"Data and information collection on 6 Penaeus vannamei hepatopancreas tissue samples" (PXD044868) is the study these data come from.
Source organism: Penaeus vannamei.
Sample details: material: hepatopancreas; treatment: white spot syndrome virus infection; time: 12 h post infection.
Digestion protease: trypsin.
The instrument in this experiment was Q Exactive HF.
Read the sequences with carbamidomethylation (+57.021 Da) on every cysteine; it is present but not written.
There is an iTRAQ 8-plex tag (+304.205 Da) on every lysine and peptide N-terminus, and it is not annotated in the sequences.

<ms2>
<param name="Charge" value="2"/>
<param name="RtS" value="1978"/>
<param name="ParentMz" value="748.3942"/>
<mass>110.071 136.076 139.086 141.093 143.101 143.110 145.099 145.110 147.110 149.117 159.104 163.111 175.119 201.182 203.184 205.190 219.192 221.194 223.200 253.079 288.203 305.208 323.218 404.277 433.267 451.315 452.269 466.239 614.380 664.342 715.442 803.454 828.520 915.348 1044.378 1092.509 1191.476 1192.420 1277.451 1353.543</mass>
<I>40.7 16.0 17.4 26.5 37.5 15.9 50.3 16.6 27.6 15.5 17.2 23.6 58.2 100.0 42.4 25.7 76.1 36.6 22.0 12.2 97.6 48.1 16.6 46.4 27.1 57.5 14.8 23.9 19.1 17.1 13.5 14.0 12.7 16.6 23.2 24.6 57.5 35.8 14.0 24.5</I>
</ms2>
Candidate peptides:
- VANQDNFDLR (90%)
Modified residues: only the fixed ones | Intensity explained: 19% | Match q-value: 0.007 | Residues whose order the peaks leave open: A2-D5, N6-D8
Fragment assignments: y1 (175.119) | y2 (288.203) | y5 (664.342) | y9 (1092.509) | b1 (404.277)